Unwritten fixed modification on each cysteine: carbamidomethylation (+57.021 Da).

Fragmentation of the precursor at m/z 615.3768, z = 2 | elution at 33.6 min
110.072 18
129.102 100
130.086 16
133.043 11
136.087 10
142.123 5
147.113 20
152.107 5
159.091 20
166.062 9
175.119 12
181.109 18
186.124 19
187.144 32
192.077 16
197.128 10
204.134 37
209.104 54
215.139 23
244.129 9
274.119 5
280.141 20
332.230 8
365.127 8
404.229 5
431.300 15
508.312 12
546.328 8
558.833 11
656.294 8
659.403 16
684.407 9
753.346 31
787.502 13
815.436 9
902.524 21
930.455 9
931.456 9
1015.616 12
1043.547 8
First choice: LTLDKLDVKGK (near certain, 99%)
PTMs: none
Intensity explained: 55%
Bond coverage: 10 of 10
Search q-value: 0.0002
Source protein: Phosphoglycerate kinase 1 (PGK1, P00558)
Protein's organism: Homo sapiens
Order taken from the database: none
Fragment assignments:
110.072 18 ?
129.102 100 y1-H2O
130.086 16 y1-NH3
133.043 11 ?
136.087 10 ?
142.123 5 ?
147.113 20 y1
152.107 5 ?
159.091 20 ?
166.062 9 ?
175.119 12 ?
181.109 18 ?
186.124 19 y2-H2O
187.144 32 a2
192.077 16 ?
197.128 10 b2-H2O
204.134 37 y2
209.104 54 ?
215.139 23 b2
244.129 9 ?
274.119 5 ?
280.141 20 ?
332.230 8 y3
365.127 8 ?
404.229 5 ?
431.300 15 y4
508.312 12 y9(2+)
546.328 8 y5
558.833 11 y10(2+)
656.294 8 ?
659.403 16 y6
684.407 9 ?
753.346 31 ?
787.502 13 y7
815.436 9 ?
902.524 21 y8
930.455 9 ?
931.456 9 ?
1015.616 12 y9
1043.547 8 ?

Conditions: Sample species: Homo sapiens. Conditions of this sample: run type: fraction series; material: kidney cortex biopsy, pooled; fraction: gel slice 15. Enzyme: trypsin. Spectra were acquired on Q Exactive HF.